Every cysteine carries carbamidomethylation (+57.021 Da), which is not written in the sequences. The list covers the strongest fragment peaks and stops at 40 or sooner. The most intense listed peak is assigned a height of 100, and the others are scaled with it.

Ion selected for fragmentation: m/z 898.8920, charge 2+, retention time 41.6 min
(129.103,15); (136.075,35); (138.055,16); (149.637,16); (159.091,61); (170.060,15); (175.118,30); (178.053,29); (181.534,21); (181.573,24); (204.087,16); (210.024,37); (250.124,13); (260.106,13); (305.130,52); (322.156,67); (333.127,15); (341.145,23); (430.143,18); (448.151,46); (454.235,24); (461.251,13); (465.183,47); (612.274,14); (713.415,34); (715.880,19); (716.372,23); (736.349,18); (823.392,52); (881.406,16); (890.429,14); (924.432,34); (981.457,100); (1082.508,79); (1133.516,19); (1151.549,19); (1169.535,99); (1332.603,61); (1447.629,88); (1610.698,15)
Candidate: WYDYSTGTSSTSTGQR
Reliability: 0.99
Modified residues: none
Monoisotopic mass: 1795.7649 Da
Bonds covered: 11 of 15
Residues whose order the peaks leave open: S10-S12, T13-Q15
Ion assignments:
(129.103,15) (?); (136.075,35) (Y immonium); (138.055,16) (?); (149.637,16) (?); (159.091,61) (W immonium); (170.060,15) (?); (175.118,30) (y1); (178.053,29) (?); (181.534,21) (?); (181.573,24) (?); (204.087,16) (?); (210.024,37) (?); (250.124,13) (?); (260.106,13) (?); (305.130,52) (?); (322.156,67) (a2); (333.127,15) (?); (341.145,23) (?); (430.143,18) (?); (448.151,46) (?); (454.235,24) (?); (461.251,13) (y4); (465.183,47) (b3); (612.274,14) (?); (713.415,34) (?); (715.880,19) (?); (716.372,23) (?); (736.349,18) (y7); (823.392,52) (y8); (881.406,16) (?); (890.429,14) (?); (924.432,34) (y9); (981.457,100) (y10); (1082.508,79) (y11); (1133.516,19) (?); (1151.549,19) (y12-H2O); (1169.535,99) (y12); (1332.603,61) (y13); (1447.629,88) (y14); (1610.698,15) (y15)

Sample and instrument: organism=Homo sapiens. The peptides come from proteins digested with trypsin. Note that the data were acquired on Orbitrap Eclipse with HCD fragmentation.